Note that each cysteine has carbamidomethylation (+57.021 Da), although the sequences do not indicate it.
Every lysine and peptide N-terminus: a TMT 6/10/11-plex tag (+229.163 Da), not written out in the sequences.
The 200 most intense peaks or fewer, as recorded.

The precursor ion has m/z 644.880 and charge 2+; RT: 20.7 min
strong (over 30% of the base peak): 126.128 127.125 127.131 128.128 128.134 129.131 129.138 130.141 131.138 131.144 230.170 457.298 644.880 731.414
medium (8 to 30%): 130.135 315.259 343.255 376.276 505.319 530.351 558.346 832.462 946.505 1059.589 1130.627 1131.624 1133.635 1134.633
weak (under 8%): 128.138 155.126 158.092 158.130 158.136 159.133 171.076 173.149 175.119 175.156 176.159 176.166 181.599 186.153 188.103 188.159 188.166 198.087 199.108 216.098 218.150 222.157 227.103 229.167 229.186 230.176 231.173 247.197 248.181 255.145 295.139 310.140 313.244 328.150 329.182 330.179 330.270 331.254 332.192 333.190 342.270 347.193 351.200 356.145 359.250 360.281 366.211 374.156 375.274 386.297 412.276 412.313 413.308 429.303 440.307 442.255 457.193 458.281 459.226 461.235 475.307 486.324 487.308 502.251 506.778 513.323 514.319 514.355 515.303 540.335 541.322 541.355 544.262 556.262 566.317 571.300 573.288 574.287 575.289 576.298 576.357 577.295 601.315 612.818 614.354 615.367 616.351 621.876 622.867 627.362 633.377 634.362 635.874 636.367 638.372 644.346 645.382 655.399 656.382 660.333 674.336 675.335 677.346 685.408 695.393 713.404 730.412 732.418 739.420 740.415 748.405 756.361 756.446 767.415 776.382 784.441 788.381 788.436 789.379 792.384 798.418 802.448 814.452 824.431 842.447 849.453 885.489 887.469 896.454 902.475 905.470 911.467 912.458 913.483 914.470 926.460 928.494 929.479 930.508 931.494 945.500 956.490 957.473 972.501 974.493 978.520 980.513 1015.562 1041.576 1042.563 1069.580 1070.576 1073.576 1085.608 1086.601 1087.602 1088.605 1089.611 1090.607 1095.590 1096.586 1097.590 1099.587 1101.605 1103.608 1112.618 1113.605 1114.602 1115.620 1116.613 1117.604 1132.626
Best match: LNTPEEK
Confidence in the match: firm
Modified residues: only the fixed ones | Elemental formula: C51[13C]8H99N11[15N]2O18 | Monoisotopic mass: 1287.7440 Da | Intensity explained: 77% | Bonds covered: 6 of 6 | Protein match: TP53-binding protein 1 (Tp53bp1, F1M842) | Species: Rattus norvegicus
Peak assignments: 376.28 = y1, 505.32 = y2, 634.36 = y3, 731.41 = y4, 366.21 = y4 2+, 832.46 = y5, 946.51 = y6, 343.26 = b1, 457.30 = b2, 558.35 = b3, 655.40 = b4, 784.44 = b5, 913.48 = b6, 359.25 = y1-NH3, 487.31 = y2-H2O, 616.35 = y3-H2O, 713.40 = y4-H2O, 814.45 = y5-H2O, 928.49 = y6-H2O, 929.48 = y6-NH3, 540.34 = b3-H2O, 541.32 = b3-NH3, 638.37 = b4-NH3, 767.42 = b5-NH3, 896.45 = b6-NH3, 315.26 = a1, 429.30 = a2, 530.35 = a3, 756.45 = a5, 885.49 = a6, 635.87 = precursor-H2O 2+, 636.37 = precursor-NH3 2+, 644.88 = precursor 2+, 188.10 = internal-NT-CO, 198.09 = internal-NT-H2O, 199.11 = internal-TP, 216.10 = internal-NT, 227.10 = internal-PE, 310.14 = internal-TPE-H2O, 328.15 = internal-TPE, 356.15 = internal-PEE, 457.19 = internal-TPEE, 230.17 = tag ion, 126.13 = tag reporter, 127.13 = tag reporter, 127.13 = tag reporter, 128.13 = tag reporter, 128.13 = tag reporter, 128.14 = tag reporter, 129.13 = tag reporter, 129.14 = tag reporter, 130.14 = tag reporter, 130.14 = tag reporter, 131.14 = tag reporter, 131.14 = tag reporter, 231.17 = tag ion isotope, 645.38 = precursor 2+ isotope, 732.42 = y4 isotope

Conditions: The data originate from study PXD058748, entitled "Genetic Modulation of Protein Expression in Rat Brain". Species: Rattus norvegicus. Experimental condition: material: whole brain. Enzyme used for proteolysis: trypsin. Recorded with HCD fragmentation (instrument: Orbitrap Fusion).